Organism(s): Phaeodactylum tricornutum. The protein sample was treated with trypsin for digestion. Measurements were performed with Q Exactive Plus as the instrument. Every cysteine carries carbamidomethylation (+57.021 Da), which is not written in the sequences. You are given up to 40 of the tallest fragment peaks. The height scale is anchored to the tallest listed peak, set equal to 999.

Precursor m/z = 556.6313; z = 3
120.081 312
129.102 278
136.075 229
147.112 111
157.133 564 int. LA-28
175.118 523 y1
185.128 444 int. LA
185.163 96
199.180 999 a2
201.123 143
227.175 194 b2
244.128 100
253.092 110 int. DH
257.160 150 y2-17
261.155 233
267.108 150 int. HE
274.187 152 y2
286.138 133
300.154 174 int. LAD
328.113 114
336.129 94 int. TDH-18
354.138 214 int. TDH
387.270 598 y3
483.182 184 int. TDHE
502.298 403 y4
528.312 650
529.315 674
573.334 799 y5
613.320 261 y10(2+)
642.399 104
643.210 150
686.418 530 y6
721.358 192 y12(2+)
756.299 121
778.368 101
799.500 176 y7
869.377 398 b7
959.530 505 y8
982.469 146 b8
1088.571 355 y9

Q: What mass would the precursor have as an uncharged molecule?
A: First m/z − 1.00728, then × 3: 1666.872 Da.

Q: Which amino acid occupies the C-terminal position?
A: R, arginine.

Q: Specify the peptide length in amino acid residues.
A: It has 14 residues.

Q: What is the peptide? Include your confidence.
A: LITDHECILADIVR (0.99)

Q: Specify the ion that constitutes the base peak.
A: m/z 199.180, ion a2, the first 2 residues (LI), charge 1+, minus CO.

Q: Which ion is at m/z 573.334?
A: The peak at m/z 573.334 is assigned to y5, which represents the last 5 residues (ADIVR), charge 1+.

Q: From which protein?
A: Phosphofructokinase domain-containing protein (PTTT1_LOCUS18277, A0A8J9S3Q8), residues 142 to 155.